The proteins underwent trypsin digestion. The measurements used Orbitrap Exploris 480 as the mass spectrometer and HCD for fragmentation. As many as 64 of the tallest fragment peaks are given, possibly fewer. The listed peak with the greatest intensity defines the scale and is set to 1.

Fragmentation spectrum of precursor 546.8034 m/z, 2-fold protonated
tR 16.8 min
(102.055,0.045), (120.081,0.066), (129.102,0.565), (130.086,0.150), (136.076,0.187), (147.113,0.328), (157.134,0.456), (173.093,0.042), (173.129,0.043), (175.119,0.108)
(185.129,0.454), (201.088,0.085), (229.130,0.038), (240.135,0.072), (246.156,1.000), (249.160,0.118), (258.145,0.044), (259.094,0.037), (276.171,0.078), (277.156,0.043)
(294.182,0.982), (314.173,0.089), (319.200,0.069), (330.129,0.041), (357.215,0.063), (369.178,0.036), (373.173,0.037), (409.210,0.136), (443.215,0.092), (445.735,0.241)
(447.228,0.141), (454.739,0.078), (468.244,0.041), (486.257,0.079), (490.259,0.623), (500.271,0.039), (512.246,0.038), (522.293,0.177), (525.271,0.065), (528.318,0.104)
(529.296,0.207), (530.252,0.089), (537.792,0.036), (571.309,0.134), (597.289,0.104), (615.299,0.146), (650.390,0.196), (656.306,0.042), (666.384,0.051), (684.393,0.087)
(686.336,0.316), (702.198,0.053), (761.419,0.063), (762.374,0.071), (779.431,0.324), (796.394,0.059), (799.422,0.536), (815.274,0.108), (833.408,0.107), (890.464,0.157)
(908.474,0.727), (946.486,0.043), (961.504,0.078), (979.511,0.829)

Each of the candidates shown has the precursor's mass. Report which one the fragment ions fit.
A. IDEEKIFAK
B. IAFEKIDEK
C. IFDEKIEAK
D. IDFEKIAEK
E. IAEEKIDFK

Option E.

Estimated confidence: confident, 99%
Labelled peaks:
| m/z | ion |
|---|---|
| 147.113 | y1 |
| 294.182 | y2 |
| 409.210 | y3 |
| 522.293 | y4 |
| 650.390 | y5 |
| 779.431 | y6 |
| 908.474 | y7 |
| 454.739 | y7(2+) |
| 979.511 | y8 |
| 490.259 | y8(2+) |
| 185.129 | b2 |
| 314.173 | b3 |
| 443.215 | b4 |
| 571.309 | b5 |
| 684.393 | b6 |
| 799.422 | b7 |
| 946.486 | b8 |
| 129.102 | y1-H2O |
| 130.086 | y1-NH3 |
| 276.171 | y2-H2O |
| 277.156 | y2-NH3 |
| 761.419 | y6-H2O |
| 890.464 | y7-H2O |
| 445.735 | y7-H2O(2+) |
| 961.504 | y8-H2O |
| 666.384 | b6-H2O |
| 157.134 | a2 |
| 537.792 | precursor-H2O(2+) |
| 173.093 | internal AE-CO |
| 201.088 | internal AE |
| 240.135 | internal EK-H2O |
| 258.145 | internal EK |
| 259.094 | internal EE |
| 330.129 | internal AEE |
| 357.215 | internal KID |
| 486.257 | internal EKID |
| 500.271 | internal EEKI |
| 102.055 | E immonium |
| 120.081 | F immonium |